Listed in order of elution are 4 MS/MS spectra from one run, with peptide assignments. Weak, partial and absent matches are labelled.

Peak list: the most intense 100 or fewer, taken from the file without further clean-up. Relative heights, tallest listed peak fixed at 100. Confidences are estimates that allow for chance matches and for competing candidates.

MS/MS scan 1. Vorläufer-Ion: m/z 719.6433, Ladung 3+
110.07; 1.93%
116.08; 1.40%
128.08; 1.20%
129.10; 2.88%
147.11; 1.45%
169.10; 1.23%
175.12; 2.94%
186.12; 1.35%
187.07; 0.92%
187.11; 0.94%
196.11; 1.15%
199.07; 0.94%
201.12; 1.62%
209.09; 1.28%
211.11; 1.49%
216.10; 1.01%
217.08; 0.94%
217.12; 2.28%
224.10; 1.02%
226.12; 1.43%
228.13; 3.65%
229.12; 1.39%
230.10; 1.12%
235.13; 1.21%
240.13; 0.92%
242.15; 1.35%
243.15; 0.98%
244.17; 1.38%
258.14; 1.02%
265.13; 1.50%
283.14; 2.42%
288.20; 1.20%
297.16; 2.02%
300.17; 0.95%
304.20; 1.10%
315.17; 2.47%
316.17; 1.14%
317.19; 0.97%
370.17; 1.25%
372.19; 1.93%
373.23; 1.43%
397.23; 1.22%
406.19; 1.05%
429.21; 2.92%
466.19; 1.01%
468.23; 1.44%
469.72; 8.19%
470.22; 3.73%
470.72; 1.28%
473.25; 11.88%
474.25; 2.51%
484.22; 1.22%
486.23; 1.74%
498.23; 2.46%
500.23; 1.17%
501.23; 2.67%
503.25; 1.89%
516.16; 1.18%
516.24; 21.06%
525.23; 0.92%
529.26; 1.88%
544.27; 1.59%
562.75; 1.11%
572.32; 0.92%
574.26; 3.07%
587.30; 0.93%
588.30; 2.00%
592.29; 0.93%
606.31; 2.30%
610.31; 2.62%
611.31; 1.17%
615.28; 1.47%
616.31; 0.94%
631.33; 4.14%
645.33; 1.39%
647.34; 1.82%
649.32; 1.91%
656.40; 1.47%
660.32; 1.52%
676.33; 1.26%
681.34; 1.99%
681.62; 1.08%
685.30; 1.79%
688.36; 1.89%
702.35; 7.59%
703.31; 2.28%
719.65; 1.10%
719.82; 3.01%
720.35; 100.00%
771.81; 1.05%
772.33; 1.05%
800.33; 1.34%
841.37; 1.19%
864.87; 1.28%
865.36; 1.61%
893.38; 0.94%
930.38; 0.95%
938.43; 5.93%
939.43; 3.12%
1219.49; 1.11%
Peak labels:
  175.12 y(1) +R
  473.25 y(4) +PNS
  610.31 y(5) +H
  681.34 y(6) +A
  841.37 y(7) +C[+57.0215]
  938.43 y(8) +P
  469.72 y(8)(2+)
  562.75 y(10)(2+) +GE
  771.81 y(14)(2+)
  864.87 y(15)(2+) +W
  681.62 y(17)(3+) +K[+57.0215]E
  300.17 b(2) +NK[+57.0215]
  429.21 b(3) +E
  615.28 b(4) +W
  1219.49 b(10)
  592.29 y(5)-H2O
  525.23 y(9)-H2O(2+)
  283.14 b(2)-NH3
  685.30 b(5)-NH3
  772.33 b(6)-NH3
  587.30 a(4)
  719.65 prec(3+)
  466.19 int. PC[+57.0215]AH
  110.07 Imm-H
  470.22 y(8)(2+) M+1
  470.72 y(8)(2+) M+2
  474.25 y(4) M+1
  611.31 y(5) M+1
  939.43 y(8) M+1
ID: NK[+57.0215]EWSSEDGEPC[+57.0215]AHPNSR - 45% / [+57.0215]-NKEWSSEDGEPC[+57.0215]AHPNSR - 25% / NKE[+57.0215]WSSEDGEPC[+57.0215]AHPNSR - 5%

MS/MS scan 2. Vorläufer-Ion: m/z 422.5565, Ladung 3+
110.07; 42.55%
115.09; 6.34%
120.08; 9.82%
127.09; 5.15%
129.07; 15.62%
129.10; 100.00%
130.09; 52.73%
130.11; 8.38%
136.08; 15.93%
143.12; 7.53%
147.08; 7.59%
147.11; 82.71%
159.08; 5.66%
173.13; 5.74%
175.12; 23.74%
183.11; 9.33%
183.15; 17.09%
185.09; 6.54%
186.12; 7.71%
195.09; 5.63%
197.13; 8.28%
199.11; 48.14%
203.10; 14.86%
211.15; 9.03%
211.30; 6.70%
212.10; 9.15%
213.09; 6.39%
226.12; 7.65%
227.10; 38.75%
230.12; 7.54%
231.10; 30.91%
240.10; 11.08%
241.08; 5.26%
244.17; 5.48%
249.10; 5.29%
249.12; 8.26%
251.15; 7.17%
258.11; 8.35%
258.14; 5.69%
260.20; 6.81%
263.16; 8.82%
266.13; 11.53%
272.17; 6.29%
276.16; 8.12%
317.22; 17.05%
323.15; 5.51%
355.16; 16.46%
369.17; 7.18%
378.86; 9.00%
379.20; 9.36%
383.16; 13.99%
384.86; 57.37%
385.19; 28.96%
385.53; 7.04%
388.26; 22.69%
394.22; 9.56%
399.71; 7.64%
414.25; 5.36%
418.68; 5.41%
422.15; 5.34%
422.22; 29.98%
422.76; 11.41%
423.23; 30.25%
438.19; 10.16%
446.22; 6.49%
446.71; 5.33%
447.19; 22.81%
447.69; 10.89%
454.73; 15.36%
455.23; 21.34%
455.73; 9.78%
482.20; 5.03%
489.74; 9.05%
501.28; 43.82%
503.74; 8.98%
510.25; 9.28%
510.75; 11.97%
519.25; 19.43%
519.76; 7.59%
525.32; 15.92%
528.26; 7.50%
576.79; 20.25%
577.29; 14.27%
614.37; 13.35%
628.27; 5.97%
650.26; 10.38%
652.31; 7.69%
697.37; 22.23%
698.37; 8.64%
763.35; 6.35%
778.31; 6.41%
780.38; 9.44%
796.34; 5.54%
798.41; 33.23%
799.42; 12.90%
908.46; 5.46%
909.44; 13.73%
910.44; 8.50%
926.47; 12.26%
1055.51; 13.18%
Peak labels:
  147.11 y(1) +K
  260.20 y(2) +I
  317.22 y(3) +G
  388.26 y(4) +A
  525.32 y(5) +H
  263.16 y(5)(2+)
  697.37 y(7) +GD
  798.41 y(8) +T
  399.71 y(8)(2+)
  926.47 y(9) +Q
  1055.51 y(10) +Q[+0.9840]
  528.26 y(10)(2+)
  576.79 y(11)(2+) +P
  384.86 y(11)(3+)
  211.15 b(2) +LP
  503.74 b(10)(2+)
  129.10 y(1)-H2O
  130.09 y(1)-NH3
  908.46 y(9)-H2O
  909.44 y(9)-NH3
  454.73 y(9)-H2O(2+)
  455.23 y(9)-NH3(2+)
  519.25 y(10)-H2O(2+)
  183.15 a(2)
  266.13 int. HAG
  355.16 int. PQ[+0.9840]Q
  110.07 Imm-H
  130.11 y(1)-H2O M+1
  385.19 y(11)(3+) M+1
  519.76 y(10)-H2O(2+) M+1
  577.29 y(11)(2+) M+1
  698.37 y(7) M+1
  799.42 y(8) M+1
  910.44 y(9)-NH3 M+1
ID: LPQ[+0.9840]QTGDHAGIK - 75% / LPQQ[+0.9840]TGDHAGIK - 25%
Protein's organism: Homo sapiens

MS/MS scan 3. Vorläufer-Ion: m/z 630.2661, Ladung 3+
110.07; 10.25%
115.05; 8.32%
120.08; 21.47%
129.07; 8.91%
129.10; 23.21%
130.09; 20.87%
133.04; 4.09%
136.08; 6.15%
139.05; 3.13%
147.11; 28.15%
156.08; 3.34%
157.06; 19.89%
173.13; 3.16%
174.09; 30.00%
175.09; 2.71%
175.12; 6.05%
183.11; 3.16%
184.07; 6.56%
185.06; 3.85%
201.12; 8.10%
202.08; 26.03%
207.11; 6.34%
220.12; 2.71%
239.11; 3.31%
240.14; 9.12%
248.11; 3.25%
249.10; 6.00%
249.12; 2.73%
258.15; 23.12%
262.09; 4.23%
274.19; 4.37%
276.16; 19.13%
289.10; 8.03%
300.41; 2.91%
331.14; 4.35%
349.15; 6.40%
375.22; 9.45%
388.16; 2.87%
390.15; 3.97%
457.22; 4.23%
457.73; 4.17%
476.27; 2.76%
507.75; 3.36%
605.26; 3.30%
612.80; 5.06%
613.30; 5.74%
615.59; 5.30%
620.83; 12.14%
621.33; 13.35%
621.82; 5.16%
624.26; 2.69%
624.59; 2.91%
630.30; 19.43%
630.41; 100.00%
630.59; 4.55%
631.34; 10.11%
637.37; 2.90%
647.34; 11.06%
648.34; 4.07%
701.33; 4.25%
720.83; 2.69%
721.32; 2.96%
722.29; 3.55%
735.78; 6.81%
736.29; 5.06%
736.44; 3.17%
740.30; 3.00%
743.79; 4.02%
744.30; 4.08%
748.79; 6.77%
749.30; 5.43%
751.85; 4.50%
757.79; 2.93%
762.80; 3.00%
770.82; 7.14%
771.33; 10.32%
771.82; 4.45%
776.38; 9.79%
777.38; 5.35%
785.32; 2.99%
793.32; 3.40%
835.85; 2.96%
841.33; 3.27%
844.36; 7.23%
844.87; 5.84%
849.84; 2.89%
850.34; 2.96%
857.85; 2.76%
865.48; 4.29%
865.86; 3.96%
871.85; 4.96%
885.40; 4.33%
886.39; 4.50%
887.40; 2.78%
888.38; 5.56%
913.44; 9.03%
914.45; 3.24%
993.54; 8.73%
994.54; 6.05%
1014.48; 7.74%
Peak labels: none made
ID: not identified

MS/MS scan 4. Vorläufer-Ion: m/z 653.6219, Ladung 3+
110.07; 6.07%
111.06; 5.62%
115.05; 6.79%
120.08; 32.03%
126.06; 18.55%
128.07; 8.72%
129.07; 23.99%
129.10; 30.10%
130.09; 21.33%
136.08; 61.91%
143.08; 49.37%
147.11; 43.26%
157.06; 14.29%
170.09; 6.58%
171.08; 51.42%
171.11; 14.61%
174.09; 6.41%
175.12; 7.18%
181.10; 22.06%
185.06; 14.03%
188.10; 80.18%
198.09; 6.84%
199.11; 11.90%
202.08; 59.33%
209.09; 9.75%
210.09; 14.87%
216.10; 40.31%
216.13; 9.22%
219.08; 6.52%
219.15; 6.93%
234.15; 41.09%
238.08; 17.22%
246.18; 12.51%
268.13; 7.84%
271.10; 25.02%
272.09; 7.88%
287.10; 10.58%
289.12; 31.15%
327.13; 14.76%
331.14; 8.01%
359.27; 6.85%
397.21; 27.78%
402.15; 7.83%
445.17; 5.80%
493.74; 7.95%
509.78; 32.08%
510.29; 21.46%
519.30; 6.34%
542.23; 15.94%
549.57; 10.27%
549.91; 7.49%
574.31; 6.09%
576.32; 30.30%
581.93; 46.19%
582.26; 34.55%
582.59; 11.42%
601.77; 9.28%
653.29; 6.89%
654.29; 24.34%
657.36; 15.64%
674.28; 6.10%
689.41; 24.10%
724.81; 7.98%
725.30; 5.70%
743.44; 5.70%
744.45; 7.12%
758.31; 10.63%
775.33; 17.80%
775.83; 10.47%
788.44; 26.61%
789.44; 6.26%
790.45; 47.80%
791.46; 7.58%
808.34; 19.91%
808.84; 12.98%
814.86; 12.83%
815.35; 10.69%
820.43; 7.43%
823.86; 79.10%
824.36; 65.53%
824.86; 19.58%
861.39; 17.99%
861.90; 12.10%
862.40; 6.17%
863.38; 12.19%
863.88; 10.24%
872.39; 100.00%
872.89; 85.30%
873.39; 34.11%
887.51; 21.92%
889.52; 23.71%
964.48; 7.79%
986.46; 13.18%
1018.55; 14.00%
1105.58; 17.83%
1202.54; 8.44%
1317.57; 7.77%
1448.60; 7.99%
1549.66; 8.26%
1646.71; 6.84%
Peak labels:
  147.11 y(1) +K
  234.15 y(2) +S
  397.21 y(3) +Y
  199.11 y(3)(2+)
  510.29 y(4) +L
  657.36 y(5) +F
  820.43 y(6) +Y
  964.48 y(8) +GS
  1202.54 y(10) +TD[+21.9819]
  601.77 y(10)(2+)
  1317.57 y(11) +D
  1448.60 y(12) +M
  724.81 y(12)(2+)
  1549.66 y(13) +T
  775.33 y(13)(2+)
  1646.71 y(14) +P
  823.86 y(14)(2+)
  549.57 y(14)(3+)
  872.39 y(15)(2+) +P
  581.93 y(15)(3+)
  216.10 b(2) +NT
  129.10 y(1)-H2O
  130.09 y(1)-NH3
  216.13 y(2)-H2O
  814.86 y(14)-H2O(2+)
  863.38 y(15)-H2O(2+)
  198.09 b(2)-H2O
  188.10 a(2)
  445.17 int. PTMD
  542.23 int. PPTMD
  120.08 Imm-F
  136.08 Imm-Y
  549.91 y(14)(3+) M+1
  582.26 y(15)(3+) M+1
  582.59 y(15)(3+) M+2
  775.83 y(13)(2+) M+1
  815.35 y(14)-H2O(2+) M+1
  824.36 y(14)(2+) M+1
  824.86 y(14)(2+) M+2
  863.88 y(15)-H2O(2+) M+1
  872.89 y(15)(2+) M+1
  873.39 y(15)(2+) M+2
ID: NTPPTMDTDGSYFLYSK and a sodium ion in place of a proton (+21.982 Da), position not fixed by the fragments - 90%

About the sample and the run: Biological source: Homo sapiens. The protease used was trypsin. Acquisition: HCD on Q Exactive.